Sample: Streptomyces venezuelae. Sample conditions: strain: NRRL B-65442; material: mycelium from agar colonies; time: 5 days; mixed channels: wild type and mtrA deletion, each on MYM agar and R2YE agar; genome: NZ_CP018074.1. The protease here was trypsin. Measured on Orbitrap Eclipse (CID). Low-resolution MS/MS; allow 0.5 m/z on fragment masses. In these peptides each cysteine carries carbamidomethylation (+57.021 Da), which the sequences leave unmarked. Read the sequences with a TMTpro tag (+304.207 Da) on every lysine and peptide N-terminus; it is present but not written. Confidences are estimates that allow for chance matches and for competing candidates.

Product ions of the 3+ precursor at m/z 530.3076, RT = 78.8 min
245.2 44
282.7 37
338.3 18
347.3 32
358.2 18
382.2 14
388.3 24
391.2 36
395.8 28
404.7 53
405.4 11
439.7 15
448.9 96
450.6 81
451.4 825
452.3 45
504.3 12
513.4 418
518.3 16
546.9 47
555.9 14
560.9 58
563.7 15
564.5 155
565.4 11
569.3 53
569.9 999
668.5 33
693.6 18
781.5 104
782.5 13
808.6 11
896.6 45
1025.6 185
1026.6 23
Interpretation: FDTLDELK
Estimated probability: 99%
Calculated monoisotopic mass: 1587.9005 Da | Precursor error: +0.3 ppm | Bonds covered: 6 of 7 | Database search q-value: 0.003 | Protein match: Trigger factor (tig, A0A5P2BBL3) | Position in protein: 256-263 | Cleavage: one end was not made by the enzyme | Residues the ladder does not order: D2-T3
Ions assigned:
mz,ion
451.4,y1
513.4,b6++
1025.6,b6
564.5,y2
781.5,b4
448.9,b5++
404.7,y4++
569.3,y7++
896.6,b5
282.7,y2++
391.2,b4++
668.5,b3
347.3,y3++
395.8,y4-H2O++
1026.6,b6 M+1
693.6,y3
782.5,b4 M+1
565.4,y2 M+1
808.6,y4